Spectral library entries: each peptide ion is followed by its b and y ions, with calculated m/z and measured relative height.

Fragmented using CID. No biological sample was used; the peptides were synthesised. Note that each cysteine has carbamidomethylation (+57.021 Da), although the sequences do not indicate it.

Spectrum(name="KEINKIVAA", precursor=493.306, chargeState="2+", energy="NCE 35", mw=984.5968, data=[(161.092, 13, "y(2)+"), (258.145, 4, "b(2)+"), (260.160, 9, "y(3)+"), (363.729, 3, "b(6)++"), (371.229, 16, "b(3)+"), (373.245, 2, "y(4)+"), (413.263, 53, "b(7)++"), (448.782, 63, "b(8)++"), (485.272, 100, "b(4)+"), (501.340, 3, "y(5)+"), (613.367, 11, "b(5)+"), (615.382, 9, "y(6)+"), (726.451, 20, "b(6)+"), (728.466, 25, "y(7)+"), (825.519, 33, "b(7)+"), (857.509, 41, "y(8)+")])

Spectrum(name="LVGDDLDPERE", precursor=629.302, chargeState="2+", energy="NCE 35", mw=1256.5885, data=[(213.160, 11, "b(2)+"), (270.181, 2, "b(3)+"), (304.162, 4, "y(2)+"), (379.688, 1, "y(6)++"), (385.208, 7, "b(4)+"), (433.204, 2, "y(3)+"), (494.715, 2, "y(8)++"), (500.235, 15, "b(5)+"), (523.225, 7, "y(9)++"), (530.257, 92, "y(4)+"), (555.775, 38, "b(10)++"), (572.759, 17, "y(10)++"), (613.319, 14, "b(6)+"), (645.284, 32, "y(5)+"), (728.346, 44, "b(7)+"), (758.368, 21, "y(6)+"), (873.395, 19, "y(7)+"), (954.441, 3, "b(9)+"), (988.422, 6, "y(8)+"), (1045.443, 100, "y(9)+"), (1110.543, 3, "b(10)+"), (1144.512, 3, "y(10)+")])

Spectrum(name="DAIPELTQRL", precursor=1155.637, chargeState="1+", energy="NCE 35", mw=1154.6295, data=[(517.309, 2, "y(4)+"), (630.393, 11, "y(5)+"), (856.489, 6, "y(7)+"), (969.573, 2, "y(8)+"), (1024.542, 8, "b(9)+"), (1040.610, 100, "y(9)+")])

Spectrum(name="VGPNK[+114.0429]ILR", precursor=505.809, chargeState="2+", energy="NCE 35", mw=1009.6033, data=[(175.119, 5, "y(1)+"), (288.203, 6, "y(2)+"), (401.287, 7, "y(3)+"), (418.753, 1, "b(7)++"), (427.764, 100, "y(6)++"), (456.275, 36, "y(7)++"), (610.331, 3, "b(5)+"), (643.425, 5, "y(4)+"), (723.415, 3, "b(6)+"), (757.468, 2, "y(5)+"), (836.499, 6, "b(7)+"), (854.521, 4, "y(6)+"), (911.542, 2, "y(7)+")])

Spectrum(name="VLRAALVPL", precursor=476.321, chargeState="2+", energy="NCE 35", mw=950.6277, data=[(229.155, 72, "y(2)+"), (328.223, 5, "y(3)+"), (362.247, 1, "b(7)++"), (369.261, 1, "b(3)+"), (410.774, 8, "b(8)++"), (583.381, 2, "y(6)+"), (624.419, 6, "b(6)+"), (723.488, 100, "b(7)+")])

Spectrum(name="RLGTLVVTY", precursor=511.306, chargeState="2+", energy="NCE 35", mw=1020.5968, data=[(182.081, 23, "y(1)+"), (283.129, 69, "y(2)+"), (370.245, 8, "b(7)++"), (382.197, 20, "y(3)+"), (420.769, 69, "b(8)++"), (428.262, 2, "b(4)+"), (481.266, 5, "y(4)+"), (541.346, 6, "b(5)+"), (640.414, 39, "b(6)+"), (739.482, 100, "b(7)+"), (840.530, 54, "b(8)+")])

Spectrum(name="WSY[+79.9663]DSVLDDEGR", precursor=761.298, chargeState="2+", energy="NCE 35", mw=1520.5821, data=[(232.140, 5, "y(2)+"), (274.119, 3, "b(2)+"), (361.183, 15, "y(3)+"), (445.714, 7, "y(8)++"), (476.210, 22, "y(4)+"), (503.228, 4, "y(9)++"), (517.148, 5, "b(3)+"), (591.237, 68, "y(5)+"), (624.743, 5, "y(10)++"), (632.175, 24, "b(4)+"), (668.259, 8, "y(11)++"), (704.321, 100, "y(6)+"), (719.207, 10, "b(5)+"), (803.389, 19, "y(7)+"), (818.276, 9, "b(6)+"), (890.421, 22, "y(8)+"), (931.360, 10, "b(7)+"), (1005.448, 18, "y(9)+"), (1046.387, 10, "b(8)+"), (1161.414, 6, "b(9)+"), (1248.478, 21, "y(10)+"), (1290.456, 3, "b(10)+"), (1335.510, 7, "y(11)+"), (1347.478, 3, "b(11)+")])

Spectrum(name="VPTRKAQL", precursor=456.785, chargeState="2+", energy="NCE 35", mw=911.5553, data=[(197.128, 3, "b(2)+"), (260.160, 2, "y(2)+"), (358.724, 4, "y(6)++"), (391.238, 19, "b(7)++"), (407.251, 100, "y(7)++"), (582.372, 7, "b(5)+"), (615.394, 1, "y(5)+"), (653.409, 10, "b(6)+"), (716.441, 9, "y(6)+"), (813.494, 5, "y(7)+")])

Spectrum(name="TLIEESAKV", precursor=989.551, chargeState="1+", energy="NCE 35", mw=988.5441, data=[(317.218, 7, "y(3)+"), (328.223, 22, "b(3)+"), (404.250, 53, "y(4)+"), (457.266, 21, "b(4)+"), (533.293, 59, "y(5)+"), (586.308, 43, "b(5)+"), (662.336, 62, "y(6)+"), (673.340, 36, "b(6)+"), (744.377, 100, "b(7)+"), (775.420, 55, "y(7)+"), (872.472, 36, "b(8)+"), (888.504, 5, "y(8)+")])

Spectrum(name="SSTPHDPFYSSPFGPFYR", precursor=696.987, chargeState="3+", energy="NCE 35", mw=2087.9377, data=[(320.166, 1, "y(5)++"), (338.182, 2, "y(2)+"), (373.172, 1, "b(4)+"), (393.700, 2, "y(6)++"), (442.227, 97, "y(7)++"), (485.743, 23, "y(8)++"), (510.231, 2, "b(5)+"), (516.725, 8, "b(9)++"), (529.259, 8, "y(9)++"), (560.241, 6, "b(10)++"), (582.303, 25, "y(4)+"), (603.757, 48, "b(11)++"), (610.790, 6, "y(10)++"), (625.258, 7, "b(6)+"), (639.325, 33, "y(5)+"), (652.283, 12, "b(12)++"), (722.310, 2, "b(7)+"), (725.817, 16, "b(13)++"), (732.851, 8, "y(12)++"), (754.328, 24, "b(14)++"), (786.393, 16, "y(6)+"), (790.364, 9, "y(13)++"), (802.854, 5, "b(15)++"), (858.894, 4, "y(14)++"), (869.379, 5, "b(8)+"), (876.389, 3, "b(16)++"), (883.446, 100, "y(7)+"), (907.420, 6, "y(15)++"), (957.944, 6, "y(16)++"), (970.478, 16, "y(8)+"), (1001.460, 2, "y(17)++"), (1032.442, 12, "b(9)+"), (1057.510, 7, "y(9)+"), (1119.474, 7, "b(10)+"), (1206.506, 22, "b(11)+")])